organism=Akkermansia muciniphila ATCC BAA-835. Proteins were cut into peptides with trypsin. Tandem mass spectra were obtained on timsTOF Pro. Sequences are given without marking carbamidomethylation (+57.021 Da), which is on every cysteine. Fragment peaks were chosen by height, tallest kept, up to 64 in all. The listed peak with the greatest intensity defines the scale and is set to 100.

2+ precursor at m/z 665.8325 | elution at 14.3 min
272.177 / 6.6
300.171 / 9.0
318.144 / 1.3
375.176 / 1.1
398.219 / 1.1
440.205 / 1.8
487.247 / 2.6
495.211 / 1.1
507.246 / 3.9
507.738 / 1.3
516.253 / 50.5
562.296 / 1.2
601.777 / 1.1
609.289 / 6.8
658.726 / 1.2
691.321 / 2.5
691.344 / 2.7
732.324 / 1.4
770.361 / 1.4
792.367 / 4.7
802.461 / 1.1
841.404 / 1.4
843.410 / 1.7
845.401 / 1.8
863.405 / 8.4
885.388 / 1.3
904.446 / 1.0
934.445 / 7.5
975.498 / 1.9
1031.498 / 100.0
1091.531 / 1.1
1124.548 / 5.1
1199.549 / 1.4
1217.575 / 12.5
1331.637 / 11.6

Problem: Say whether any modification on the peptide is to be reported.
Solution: No, none.

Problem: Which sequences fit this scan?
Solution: IWPAATGDASVDK (prob. 0.99)

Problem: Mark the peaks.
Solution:
* 272.177 = a2
* 300.171 = b2
* 507.246 = y11-H2O++
* 507.738 = y11-NH3++
* 516.253 = y11++
* 609.289 = y12++
* 691.321 = y7
* 792.367 = y8
* 845.401 = y9-H2O
* 863.405 = y9
* 934.445 = y10
* 1031.498 = y11
* 1199.549 = y12-H2O
* 1217.575 = y12

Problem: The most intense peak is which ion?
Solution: The peak at m/z 1031.498 comes from y11, that is, the last 11 residues (PAATGDASVDK), charge 1+.

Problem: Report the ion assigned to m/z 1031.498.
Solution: That peak, m/z 1031.498, is y11: the last 11 residues (PAATGDASVDK), charge 1+.

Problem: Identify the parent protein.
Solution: ATP-dependent zinc metalloprotease FtsH (ftsH, B2UMY1), residues 193 to 205.